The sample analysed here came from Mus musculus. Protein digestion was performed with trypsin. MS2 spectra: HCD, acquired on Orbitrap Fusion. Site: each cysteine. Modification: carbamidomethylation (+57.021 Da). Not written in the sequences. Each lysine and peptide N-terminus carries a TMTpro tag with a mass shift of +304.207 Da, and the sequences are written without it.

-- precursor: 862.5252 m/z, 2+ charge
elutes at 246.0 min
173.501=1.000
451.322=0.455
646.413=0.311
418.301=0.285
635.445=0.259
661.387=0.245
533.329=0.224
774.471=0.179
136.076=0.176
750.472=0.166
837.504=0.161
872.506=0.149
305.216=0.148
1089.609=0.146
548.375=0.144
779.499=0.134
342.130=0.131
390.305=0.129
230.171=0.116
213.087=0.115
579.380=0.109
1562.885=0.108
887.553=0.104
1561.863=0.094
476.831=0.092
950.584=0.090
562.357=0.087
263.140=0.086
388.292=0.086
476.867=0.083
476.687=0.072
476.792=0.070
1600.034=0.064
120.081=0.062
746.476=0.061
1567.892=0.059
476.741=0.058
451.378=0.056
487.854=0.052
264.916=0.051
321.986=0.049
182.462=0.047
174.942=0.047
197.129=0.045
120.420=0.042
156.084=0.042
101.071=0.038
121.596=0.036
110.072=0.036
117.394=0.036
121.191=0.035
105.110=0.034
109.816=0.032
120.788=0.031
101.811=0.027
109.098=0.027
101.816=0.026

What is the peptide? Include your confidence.
INEILSN[Deamidated]ALK
Probability: 99%

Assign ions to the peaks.
y1 = 451.32, y3 = 635.45, y4 = 750.47, y5 = 837.50, y6 = 950.58, b1 = 418.30, b3 = 661.39, b4 = 774.47, b5 = 887.55, b7 = 1089.61, a1 = 390.31, a4 = 746.48, tag ion = 305.22

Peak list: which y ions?
y1, y3, y4, y5 and y6.